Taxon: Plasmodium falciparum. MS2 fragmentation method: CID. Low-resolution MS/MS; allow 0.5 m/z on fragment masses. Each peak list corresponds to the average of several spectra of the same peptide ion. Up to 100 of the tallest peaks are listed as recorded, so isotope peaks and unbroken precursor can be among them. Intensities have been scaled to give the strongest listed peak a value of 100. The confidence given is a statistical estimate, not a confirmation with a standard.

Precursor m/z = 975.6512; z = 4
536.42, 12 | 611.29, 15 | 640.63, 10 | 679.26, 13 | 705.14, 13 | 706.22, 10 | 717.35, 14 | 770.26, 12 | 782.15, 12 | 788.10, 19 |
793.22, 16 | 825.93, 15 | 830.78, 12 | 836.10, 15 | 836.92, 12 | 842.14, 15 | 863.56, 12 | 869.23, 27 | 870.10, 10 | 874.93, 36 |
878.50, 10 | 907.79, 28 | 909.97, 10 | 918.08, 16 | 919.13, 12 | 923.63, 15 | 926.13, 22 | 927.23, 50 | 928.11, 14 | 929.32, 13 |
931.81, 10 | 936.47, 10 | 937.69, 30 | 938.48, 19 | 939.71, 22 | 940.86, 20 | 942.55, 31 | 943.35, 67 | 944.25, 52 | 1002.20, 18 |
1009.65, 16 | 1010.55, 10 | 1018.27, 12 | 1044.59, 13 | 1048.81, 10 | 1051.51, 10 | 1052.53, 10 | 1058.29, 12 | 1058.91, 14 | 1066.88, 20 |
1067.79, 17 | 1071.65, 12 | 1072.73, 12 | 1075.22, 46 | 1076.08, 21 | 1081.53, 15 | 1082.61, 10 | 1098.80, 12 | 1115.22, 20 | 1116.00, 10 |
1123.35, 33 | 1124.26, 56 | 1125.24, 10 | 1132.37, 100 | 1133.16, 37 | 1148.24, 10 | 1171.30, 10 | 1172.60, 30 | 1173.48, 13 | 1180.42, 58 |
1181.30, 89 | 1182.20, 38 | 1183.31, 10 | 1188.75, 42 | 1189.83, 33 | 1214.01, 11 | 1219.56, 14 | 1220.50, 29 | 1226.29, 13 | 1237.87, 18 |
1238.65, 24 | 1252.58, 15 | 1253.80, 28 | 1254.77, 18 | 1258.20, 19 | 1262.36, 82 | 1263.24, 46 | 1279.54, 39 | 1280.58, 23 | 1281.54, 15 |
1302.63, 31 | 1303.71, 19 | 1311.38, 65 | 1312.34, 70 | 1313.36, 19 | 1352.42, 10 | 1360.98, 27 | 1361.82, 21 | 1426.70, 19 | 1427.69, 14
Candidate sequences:
1) KDSMSNEEC(cam)VVFINNS(ph)DDEKYEDTNNMHNVNK, 75%
2) KDSMSNEEC(cam)VVFINNSDDEKY(ph)EDTNNMHNVNK, 15%
Peak annotations (best match): 611.29 y5, 1071.65 y9, 1066.88 y17++, 1124.26 y18++, 1311.38 y21++, 1081.53 b9, 1180.42 b10, 1279.54 b11, 1426.70 b12, 1075.22 y18-H3PO4++, 1188.75 y20-H3PO4++, 1082.61 b9 iso1, 1280.58 b11 iso1, 1427.69 b12 iso1